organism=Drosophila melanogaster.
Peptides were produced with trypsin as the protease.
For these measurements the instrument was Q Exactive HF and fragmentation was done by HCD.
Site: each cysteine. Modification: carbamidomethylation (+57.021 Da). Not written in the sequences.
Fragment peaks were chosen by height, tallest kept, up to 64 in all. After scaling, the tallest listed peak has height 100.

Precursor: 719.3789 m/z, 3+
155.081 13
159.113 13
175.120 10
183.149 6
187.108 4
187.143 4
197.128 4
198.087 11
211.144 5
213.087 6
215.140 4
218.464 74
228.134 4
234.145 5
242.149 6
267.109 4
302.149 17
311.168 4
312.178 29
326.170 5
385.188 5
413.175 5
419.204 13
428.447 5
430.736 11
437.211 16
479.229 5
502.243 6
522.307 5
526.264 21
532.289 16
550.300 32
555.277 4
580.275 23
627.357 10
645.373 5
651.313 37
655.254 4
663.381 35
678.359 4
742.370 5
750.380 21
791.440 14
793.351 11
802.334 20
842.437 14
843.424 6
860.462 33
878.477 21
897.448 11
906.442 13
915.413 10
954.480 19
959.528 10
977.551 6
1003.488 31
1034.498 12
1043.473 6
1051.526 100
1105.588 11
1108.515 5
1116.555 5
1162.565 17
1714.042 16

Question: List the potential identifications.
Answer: EHGILIQSVQPGFVATNMSK, probability 0.99

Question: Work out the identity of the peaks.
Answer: 155.081 [internal PG], 159.113 [internal SV-CO], 187.108 [internal SV], 228.134 [internal VQ], 234.145 [y2], 242.149 [internal IQ], 267.109 [b2], 302.149 [internal PGF], 419.204 [b4-H2O], 430.736 [b8-H2O^2], 437.211 [b4], 479.229 [y4], 522.307 [a5], 526.264 [y10^2], 532.289 [b5-H2O], 550.300 [b5], 580.275 [y5], 645.373 [b6-H2O], 651.313 [y6], 663.381 [b6], 750.380 [y7], 791.440 [b7], 860.462 [y16^2], 878.477 [b8], 897.448 [y8], 954.480 [y9], 959.528 [b9-H2O], 977.551 [b9], 1034.498 [y10-NH3], 1051.526 [y10], 1105.588 [b10], 1162.565 [y11-NH3]
Further peaks fit a co-eluting peptide: M(ox)NHNAAFIQLPIGVESNCK, charge 3, m/z 720.35; its peaks: 793.351 [y7], 802.334 [b7], 915.413 [b8], 1003.488 [y9], 1043.473 [b9]